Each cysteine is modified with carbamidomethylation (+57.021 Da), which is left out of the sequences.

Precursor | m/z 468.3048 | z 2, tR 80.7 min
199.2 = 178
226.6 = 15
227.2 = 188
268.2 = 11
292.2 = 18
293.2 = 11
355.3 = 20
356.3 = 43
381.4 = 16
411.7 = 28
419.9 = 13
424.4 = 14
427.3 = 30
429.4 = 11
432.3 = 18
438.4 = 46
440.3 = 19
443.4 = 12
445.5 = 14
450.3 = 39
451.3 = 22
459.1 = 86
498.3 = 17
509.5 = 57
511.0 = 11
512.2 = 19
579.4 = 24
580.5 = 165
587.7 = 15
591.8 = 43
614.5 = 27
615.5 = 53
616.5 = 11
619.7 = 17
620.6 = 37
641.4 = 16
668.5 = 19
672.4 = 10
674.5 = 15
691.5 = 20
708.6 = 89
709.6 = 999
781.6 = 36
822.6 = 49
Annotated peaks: 438.4 is y4+ | 509.5 is y5+ +A | 580.5 is y6+ +A | 709.6 is y7+ +E | 822.6 is y8+ +L | 227.2 is b2+ +LL | 356.3 is b3+ +E | 427.3 is b4+ +A | 781.6 is b8+ | 691.5 is y7-H2O+ | 199.2 is a2+ | 459.1 is p-H2O++
Peptide: LLEAAGLIK[Label:13C(6)15N(2)]
Probability: 99%
Chemical formula: C37[13C]6H78N8[15N]2O12
Mass error: +0.8 ppm
Cleavages seen: 6 of 8
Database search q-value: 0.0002
Taxon: Staphylococcus aureus
Observed mass: 934.595 Da
Order not shown by the fragments: G6-I8

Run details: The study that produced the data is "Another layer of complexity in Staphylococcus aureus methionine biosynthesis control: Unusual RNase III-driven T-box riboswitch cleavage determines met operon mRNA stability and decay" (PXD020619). The origin of the sample is Staphylococcus aureus subsp. aureus str. Newman. Cleavage enzyme: trypsin. Fragment ions were generated by CID. Fragment masses are of low resolution, good to about 0.5 m/z.